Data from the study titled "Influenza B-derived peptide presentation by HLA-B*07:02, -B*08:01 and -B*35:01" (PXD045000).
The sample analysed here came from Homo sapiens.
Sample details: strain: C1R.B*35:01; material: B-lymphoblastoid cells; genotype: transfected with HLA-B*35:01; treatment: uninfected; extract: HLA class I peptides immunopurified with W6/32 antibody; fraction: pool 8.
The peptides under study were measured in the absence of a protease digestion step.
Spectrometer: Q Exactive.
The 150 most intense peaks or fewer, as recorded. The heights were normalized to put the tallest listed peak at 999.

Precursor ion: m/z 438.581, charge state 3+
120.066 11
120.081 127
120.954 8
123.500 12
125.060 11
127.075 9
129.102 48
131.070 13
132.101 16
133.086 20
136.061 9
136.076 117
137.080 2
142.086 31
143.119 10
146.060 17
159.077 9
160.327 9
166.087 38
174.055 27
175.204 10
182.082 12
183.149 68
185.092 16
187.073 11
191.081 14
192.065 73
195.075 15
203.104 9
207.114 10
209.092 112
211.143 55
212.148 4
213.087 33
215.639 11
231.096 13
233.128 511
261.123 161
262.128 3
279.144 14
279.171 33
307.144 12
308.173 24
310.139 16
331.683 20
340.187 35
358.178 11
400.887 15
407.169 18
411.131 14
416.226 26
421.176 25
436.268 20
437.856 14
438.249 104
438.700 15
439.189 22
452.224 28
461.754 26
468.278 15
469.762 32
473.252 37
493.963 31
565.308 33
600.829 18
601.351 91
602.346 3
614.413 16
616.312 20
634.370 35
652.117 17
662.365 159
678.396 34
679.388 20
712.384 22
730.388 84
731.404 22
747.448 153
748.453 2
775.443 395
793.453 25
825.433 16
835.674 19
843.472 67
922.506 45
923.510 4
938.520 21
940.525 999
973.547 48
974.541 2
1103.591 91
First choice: IPYPLEKGHLF (99%)
Formula: C65H96N14O15
Explained intensity: 61%
Bond coverage: 10 of 10
Neutral mass: 1312.721 Da
Stretches of unproven order: none
Assignments:
120.081,imm. F
136.076,imm. Y
137.080,imm. Y M+1
166.087,y1
183.149,a2
211.143,b2
212.148,b2 M+1
233.128,int(PY-CO)
261.123,int(PY)
262.128,int(PY) M+1
279.171,y2
308.173,int(GHL)
340.187,int(PLE)
358.178,int(PYP)
400.887,y10³⁺
416.226,y3
436.268,int(KGHL)
452.224,int(EKGH)
461.754,y8-H2O²⁺
473.252,y4
600.829,y10²⁺
601.351,y5
662.365,int(PLEKGH)
712.384,y6-H2O
730.388,y6
843.472,y7
922.506,y8-H2O
923.510,y8-H2O M+1
940.525,y8
1103.591,y9